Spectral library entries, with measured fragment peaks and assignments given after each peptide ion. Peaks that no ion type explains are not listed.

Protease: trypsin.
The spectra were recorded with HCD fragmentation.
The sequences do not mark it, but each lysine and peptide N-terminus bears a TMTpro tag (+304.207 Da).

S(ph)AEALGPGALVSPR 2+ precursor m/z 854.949
<pre>
175.1177 1.2 (y1)
272.1702 2.5 (y2)
305.2124 3.2 (tag ion)
359.2014 1.8 (y3)
445.2702 1.3 (b2-H3PO4)
574.3124 2.2 (b3-H3PO4)
645.3486 2.8 (b4-H3PO4)
743.3265 1.1 (b4)
758.4315 2.7 (b5-H3PO4)
796.4617 3.1 (y8)
805.9580 100.0 (prec-H3PO4++)
815.4549 3.0 (b6-H3PO4)
845.9410 1.9 (prec-H2O++)
966.5659 2.5 (y10)
1037.6033 6.3 (y11)
1153.6472 1.0 (b10-H3PO4)
1166.6445 2.1 (y12)
1237.6815 4.7 (y13)
</pre>
Estimated probability: 0.99